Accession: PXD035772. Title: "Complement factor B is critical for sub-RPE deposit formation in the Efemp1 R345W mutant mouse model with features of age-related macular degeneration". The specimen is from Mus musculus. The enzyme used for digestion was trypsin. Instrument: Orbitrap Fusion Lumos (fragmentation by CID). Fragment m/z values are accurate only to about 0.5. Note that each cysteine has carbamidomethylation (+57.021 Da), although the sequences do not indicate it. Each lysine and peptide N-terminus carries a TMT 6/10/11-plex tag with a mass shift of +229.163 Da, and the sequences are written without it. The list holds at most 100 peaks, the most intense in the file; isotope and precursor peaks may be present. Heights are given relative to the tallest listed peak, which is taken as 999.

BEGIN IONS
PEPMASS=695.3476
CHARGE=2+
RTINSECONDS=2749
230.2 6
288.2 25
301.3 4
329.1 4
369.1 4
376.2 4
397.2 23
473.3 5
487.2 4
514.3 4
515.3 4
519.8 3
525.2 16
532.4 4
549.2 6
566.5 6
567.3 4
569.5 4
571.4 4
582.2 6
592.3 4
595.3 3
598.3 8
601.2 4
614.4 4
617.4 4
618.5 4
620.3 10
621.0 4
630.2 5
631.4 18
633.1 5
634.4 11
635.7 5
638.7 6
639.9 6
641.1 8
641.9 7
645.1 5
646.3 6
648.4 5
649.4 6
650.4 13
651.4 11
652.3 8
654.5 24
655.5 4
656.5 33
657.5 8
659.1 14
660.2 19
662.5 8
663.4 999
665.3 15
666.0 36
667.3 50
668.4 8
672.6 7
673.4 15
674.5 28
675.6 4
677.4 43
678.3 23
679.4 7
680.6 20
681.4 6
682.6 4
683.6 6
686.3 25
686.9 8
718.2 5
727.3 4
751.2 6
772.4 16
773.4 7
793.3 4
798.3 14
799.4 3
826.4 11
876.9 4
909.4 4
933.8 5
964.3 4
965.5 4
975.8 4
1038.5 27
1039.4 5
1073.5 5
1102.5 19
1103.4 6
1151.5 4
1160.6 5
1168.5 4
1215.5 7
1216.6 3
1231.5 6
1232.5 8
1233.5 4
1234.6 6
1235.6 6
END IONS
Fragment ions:
288.2 y2 +LR
663.4 b5
686.3 prec-H2O++
Rank 1: SSSTAYM[+15.9949]ELR
Estimated probability: 0.90
Formula: C55[13C]4H97N14[15N]O21S
Monoisotopic mass: 1388.6809 Da
Precursor error: -0.2 ppm
Intensity explained: 54%
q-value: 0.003